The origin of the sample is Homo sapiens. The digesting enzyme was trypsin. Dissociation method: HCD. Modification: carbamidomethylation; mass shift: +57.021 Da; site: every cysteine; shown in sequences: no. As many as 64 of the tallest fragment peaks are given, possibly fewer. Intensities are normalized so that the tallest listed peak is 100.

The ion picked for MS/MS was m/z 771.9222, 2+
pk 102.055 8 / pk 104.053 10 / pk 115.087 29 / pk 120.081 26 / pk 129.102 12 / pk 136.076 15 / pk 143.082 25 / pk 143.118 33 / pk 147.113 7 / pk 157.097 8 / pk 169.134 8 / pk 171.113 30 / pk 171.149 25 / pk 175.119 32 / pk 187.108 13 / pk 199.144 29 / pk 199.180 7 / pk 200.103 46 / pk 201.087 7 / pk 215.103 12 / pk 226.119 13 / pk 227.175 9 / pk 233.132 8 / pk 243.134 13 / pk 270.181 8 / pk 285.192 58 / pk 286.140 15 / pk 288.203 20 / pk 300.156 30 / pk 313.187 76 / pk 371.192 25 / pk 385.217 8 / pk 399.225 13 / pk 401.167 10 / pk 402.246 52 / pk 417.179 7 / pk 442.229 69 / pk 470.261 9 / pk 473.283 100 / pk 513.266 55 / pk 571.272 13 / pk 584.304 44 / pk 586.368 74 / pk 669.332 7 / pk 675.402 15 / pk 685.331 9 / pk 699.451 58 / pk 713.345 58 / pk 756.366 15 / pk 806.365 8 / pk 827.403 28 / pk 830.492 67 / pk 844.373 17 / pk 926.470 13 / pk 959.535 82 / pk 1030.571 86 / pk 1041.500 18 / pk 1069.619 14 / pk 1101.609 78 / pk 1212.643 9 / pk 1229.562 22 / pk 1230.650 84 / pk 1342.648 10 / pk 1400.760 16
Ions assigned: 102.055 is imm(E), 104.053 is imm(M), 115.087 is a(1), 143.082 is b(1), 143.118 is int(GI-CO), 171.113 is int(GI), 175.119 is y(1), 199.180 is int(LL-CO), 200.103 is b(2), 201.087 is int(EA), 227.175 is int(LL), 243.134 is int(IE), 285.192 is a(3), 288.203 is y(2), 300.156 is int(GIE), 313.187 is b(3), 371.192 is int(GIEA), 385.217 is y(3)-NH3, 401.167 is int(EAAE), 402.246 is y(3), 442.229 is b(4), 473.283 is y(4), 513.266 is b(5), 584.304 is b(6), 586.368 is y(5), 699.451 is y(6), 713.345 is b(7), 830.492 is y(7), 959.535 is y(8), 1030.571 is y(9), 1101.609 is y(10), 1212.643 is y(11)-H2O, 1230.650 is y(11), 1400.760 is y(13)
Putative peptide: [+43.0058]-VGIEAAEMLLANLR
Est. probability: 99%
Modified residues: carbamylation on the N-terminus; Molecular formula: C66H115N19O21S; Theoretical neutral mass: 1541.8236 Da; Mass error: +4.1 ppm; Bond coverage: 13 of 13; Protein match: RNA 3'-terminal phosphate cyclase (RTCA, O00442); Protein positions: 273-286; Measured neutral mass: 1541.830 Da